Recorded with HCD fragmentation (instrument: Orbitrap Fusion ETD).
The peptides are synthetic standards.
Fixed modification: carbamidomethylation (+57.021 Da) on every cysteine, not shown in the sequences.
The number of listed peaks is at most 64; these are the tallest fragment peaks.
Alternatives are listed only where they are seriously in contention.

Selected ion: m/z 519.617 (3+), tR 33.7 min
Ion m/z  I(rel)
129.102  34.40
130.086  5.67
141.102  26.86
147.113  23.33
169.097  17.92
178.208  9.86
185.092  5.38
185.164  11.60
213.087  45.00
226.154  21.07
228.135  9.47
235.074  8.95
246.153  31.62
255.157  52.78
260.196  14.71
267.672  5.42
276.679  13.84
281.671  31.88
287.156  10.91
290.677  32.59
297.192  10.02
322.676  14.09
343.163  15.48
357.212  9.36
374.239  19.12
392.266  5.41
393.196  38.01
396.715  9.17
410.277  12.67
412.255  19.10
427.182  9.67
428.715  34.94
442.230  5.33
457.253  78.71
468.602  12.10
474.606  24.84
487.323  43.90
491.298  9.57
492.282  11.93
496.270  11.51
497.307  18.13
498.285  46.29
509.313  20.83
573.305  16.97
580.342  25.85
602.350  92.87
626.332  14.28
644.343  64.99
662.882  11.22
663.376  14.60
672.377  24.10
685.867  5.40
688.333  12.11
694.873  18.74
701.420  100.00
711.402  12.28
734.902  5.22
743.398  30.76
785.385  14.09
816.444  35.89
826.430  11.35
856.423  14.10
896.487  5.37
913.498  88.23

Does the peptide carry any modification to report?
Yes, specifically oxidation on M6.

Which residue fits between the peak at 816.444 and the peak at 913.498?
A difference of 97.054 is observed; it matches proline (P), residue mass 97.053.

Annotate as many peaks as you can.
147.113 -> y1, 260.196 -> y2, 374.239 -> y3, 487.323 -> y4, 602.350 -> y5, 701.420 -> y6, 816.444 -> y7, 913.498 -> y8, 457.253 -> y8++, 694.873 -> y12++, 743.398 -> y13++, 169.097 -> b2, 297.192 -> b3, 410.277 -> b4, 497.307 -> b5, 644.343 -> b6, 322.676 -> b6++, 856.423 -> b8, 428.715 -> b8++, 129.102 -> y1-H2O, 130.086 -> y1-NH3, 357.212 -> y3-NH3, 662.882 -> y12-CH4SO++, 685.867 -> y12-H2O++, 711.402 -> y13-CH4SO++, 392.266 -> b4-H2O, 580.342 -> b6-CH4SO, 626.332 -> b6-H2O, 141.102 -> a2, 498.285 -> prec-CH4SO+++, 185.092 -> PD-CO internal, 213.087 -> PD internal, 226.154 -> PK internal, 228.135 -> LN internal, 235.074 -> SM[Oxidation] internal, 343.163 -> DLN internal, 427.182 -> PDVD internal, 442.230 -> VDLN internal, 573.305 -> PKISM[Oxidation] internal, 663.376 -> y12-CH4SO++ 13C

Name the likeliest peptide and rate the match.
APKISM[Oxidation]PDVDLNLK (99%)

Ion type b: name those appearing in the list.
b2, b3, b4, b5, b6 and b8.